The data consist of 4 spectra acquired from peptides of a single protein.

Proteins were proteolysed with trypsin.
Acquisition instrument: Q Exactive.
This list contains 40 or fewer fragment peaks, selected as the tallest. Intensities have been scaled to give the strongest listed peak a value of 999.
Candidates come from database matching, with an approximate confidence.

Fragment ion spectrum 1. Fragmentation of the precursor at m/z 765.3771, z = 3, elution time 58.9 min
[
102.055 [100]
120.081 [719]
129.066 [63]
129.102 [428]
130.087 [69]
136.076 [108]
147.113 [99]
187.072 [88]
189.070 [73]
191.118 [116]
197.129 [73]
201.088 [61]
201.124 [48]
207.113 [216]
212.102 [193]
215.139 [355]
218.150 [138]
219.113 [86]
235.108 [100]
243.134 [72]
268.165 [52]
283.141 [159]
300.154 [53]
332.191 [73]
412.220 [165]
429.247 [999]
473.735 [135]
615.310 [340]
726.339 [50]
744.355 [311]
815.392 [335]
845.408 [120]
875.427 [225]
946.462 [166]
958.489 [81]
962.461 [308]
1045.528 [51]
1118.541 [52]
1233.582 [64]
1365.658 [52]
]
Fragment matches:
imm(E)	102.06
imm(F)	120.08
y1-18	129.10
y1-17	130.09
y1	147.11
int(EG)	187.07
int(MG)	189.07
int(FA-28)	191.12
int(AE)	201.09
y2-17	201.12
int(PN)	212.10
int(LE-28)	215.14
y2	218.15
int(FA)	219.11
a2	235.11
int(LE)	243.13
int(PNA)	283.14
y3	332.19
y4-17	412.22
y4	429.25
b8^2+	473.74
y6	615.31
y7-18	726.34
y7	744.36
y8	815.39
b7	875.43
b8	946.46
y9	962.46
b9	1045.53
y11	1118.54
b11	1233.58
Peptide call: DFKLEQNAVMGVFAEGEPNAK (prob. 0.99)

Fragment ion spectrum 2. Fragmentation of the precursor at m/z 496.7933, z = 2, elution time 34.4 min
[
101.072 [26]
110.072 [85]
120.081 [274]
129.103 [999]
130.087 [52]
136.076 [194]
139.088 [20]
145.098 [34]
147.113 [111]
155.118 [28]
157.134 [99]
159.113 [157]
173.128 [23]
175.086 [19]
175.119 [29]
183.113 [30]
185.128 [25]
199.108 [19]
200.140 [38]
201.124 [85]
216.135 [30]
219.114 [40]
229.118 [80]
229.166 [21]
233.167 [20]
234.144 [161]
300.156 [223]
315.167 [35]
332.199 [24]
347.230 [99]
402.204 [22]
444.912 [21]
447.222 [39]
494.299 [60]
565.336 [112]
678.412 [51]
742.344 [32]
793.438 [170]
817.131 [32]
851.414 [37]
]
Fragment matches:
imm(F)	120.08
y1-18	129.10
y1-17	130.09
y1	147.11
b2-17	183.11
b2	200.14
y2-18	216.14
y2	234.14
int(DLA)	300.16
b3	315.17
int(LAF)	332.20
y3	347.23
int(DLAF)	447.22
y4	494.30
y5	565.34
y6	678.41
y7	793.44
Peptide call: AKDLAFLSK (prob. 0.99)

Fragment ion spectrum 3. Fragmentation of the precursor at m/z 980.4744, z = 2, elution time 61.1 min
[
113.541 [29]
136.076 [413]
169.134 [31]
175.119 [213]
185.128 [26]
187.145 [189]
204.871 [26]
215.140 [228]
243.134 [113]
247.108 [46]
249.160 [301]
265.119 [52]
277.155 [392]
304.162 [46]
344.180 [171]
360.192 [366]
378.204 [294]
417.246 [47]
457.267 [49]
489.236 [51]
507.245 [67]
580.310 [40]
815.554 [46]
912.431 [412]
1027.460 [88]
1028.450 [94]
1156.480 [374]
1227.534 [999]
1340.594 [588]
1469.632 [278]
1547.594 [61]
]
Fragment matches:
imm(Y)	136.08
y1	175.12
int(IA)	185.13
int(TI-28)	187.15
int(TI)	215.14
int(IE)	243.13
int(YT-18)	247.11
a2	249.16
int(YT)	265.12
b2	277.16
y2	304.16
int(TIE)	344.18
b3-18	360.19
b3	378.20
y3	417.25
int(TIEI)	457.27
int(YTIE)	507.25
y4	580.31
y7	912.43
y8	1027.46
y9	1156.48
y10	1227.53
Peptide call: IYTIEIAEDNMSYLER (prob. 0.98)

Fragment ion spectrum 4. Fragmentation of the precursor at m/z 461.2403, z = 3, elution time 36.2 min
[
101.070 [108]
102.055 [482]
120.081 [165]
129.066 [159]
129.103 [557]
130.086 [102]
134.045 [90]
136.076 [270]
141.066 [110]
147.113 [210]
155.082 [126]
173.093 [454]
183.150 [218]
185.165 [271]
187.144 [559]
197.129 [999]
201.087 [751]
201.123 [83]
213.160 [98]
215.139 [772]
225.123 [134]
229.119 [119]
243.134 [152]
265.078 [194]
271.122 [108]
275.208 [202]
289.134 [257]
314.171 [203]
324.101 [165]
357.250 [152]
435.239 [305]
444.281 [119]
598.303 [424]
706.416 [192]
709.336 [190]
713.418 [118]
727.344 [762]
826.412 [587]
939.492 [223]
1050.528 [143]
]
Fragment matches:
a1	102.06
y1-18	129.10
y1-17	130.09
imm(Y)	136.08
y1	147.11
int(AE-28)	173.09
int(LV-28)	185.17
int(AE)	201.09
int(VE-28)	201.12
int(LV)	213.16
a2	215.14
b2-18	225.12
int(VE)	229.12
b2	243.13
y2	275.21
int(C(+57.02)K)	289.13
b3	314.17
int(YC(+57.02))	324.10
y3	435.24
y4	598.30
y5-18	709.34
y5	727.34
y6	826.41
y7	939.49
y8-18	1050.53
Peptide call: ELAELVEYC(+57.02)KK (prob. 0.99)

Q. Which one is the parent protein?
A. ABC transporter substrate-binding protein (TPE_1665, S5ZNJ6, Treponema pedis).

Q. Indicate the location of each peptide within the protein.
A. AKDLAFLSK (72-80), DFKLEQNAVMGVFAEGEPNAK (229-249), ELAELVEYCKK (250-260), IYTIEIAEDNMSYLER (291-306).

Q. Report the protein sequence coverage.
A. 57 of 319 amino acid residues (18%).